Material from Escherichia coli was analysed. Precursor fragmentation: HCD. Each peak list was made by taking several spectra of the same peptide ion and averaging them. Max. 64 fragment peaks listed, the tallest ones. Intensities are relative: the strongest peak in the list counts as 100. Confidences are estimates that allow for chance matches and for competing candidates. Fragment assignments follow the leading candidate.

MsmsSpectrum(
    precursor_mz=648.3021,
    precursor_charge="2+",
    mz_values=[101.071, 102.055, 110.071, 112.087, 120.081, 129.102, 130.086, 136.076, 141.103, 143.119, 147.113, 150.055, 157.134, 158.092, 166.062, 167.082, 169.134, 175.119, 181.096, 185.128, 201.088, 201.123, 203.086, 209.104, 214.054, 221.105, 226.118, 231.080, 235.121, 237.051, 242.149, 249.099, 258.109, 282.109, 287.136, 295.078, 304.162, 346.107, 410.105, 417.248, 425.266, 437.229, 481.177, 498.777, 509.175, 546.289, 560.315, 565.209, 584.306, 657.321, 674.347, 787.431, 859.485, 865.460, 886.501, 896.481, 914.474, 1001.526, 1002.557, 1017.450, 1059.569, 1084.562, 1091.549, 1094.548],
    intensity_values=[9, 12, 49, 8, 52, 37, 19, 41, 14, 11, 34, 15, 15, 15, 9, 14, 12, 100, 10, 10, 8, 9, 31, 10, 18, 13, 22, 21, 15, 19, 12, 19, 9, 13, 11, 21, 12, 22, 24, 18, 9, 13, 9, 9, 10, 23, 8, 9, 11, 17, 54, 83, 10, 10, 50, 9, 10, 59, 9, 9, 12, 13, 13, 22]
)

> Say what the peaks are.
175.119 y1 +R, 304.162 y2 +E, 417.248 y3 +I, 546.289 y4 +E, 674.347 y5 +Q, 787.431 y6 +I, 886.501 y7 +V, 1001.526 y8 +D, 295.078 b2 +M(+15.99)M(+15.99), 410.105 b3 +D, 509.175 b4 +V, 158.092 y1-NH3, 287.136 y2-NH3, 657.321 y5-NH3, 1084.562 y9-CH4SO, 231.080 b2-CH4SO, 346.107 b3-CH4SO, 481.177 a4, 101.071 imm(Q), 102.055 imm(E), 112.087 imm(R-NH3)

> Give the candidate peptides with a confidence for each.
#1 M(+15.99)M(+15.99)DVIQEIER (99%)

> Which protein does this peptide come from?
Protein phosphatase CheZ (cheZ, P0A9H9), residues 152 to 161.